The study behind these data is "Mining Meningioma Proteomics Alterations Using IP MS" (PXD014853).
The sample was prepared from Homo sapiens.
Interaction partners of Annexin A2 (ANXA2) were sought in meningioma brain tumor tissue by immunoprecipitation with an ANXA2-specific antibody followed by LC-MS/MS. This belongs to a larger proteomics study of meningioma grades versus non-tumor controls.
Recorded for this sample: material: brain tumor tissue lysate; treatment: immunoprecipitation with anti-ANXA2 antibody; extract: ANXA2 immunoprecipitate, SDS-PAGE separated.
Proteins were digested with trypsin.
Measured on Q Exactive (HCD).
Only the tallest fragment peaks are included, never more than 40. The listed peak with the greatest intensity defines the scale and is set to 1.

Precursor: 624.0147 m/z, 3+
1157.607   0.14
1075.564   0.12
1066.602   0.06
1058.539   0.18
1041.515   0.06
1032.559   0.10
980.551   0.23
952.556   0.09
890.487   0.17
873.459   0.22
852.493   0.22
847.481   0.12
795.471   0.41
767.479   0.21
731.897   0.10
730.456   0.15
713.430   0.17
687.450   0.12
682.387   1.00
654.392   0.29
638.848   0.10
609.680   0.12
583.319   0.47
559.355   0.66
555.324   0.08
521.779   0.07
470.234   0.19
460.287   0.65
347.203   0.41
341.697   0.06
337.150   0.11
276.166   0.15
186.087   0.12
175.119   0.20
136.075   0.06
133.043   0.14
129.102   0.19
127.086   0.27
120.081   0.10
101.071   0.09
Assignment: RPSEIVIGQC(cam)K(carb)VIATR
How sure: fairly confident, 90%
Molecular formula: C79H140N26O24S
Mass error: -1.7 ppm
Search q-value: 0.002
Protein match: Histidine-rich glycoprotein (HRG, P04196)
Protein positions: 96-111
Species: Homo sapiens
Peak identities: 101.071 -> immonium Q; 133.043 -> immonium C(cam); 175.119 -> y1; 186.087 -> internal-GQ; 276.166 -> y2; 341.697 -> b6²⁺; 347.203 -> y3; 460.287 -> y4; 470.234 -> b4; 555.324 -> a5; 559.355 -> y5; 583.319 -> b5; 654.392 -> a6; 682.387 -> b6; 713.430 -> y6-NH3; 730.456 -> y6; 767.479 -> a7; 795.471 -> b7; 852.493 -> b8; 873.459 -> y7-NH3; 890.487 -> y7; 952.556 -> a9; 980.551 -> b9; 1058.539 -> y9-NH3; 1075.564 -> y9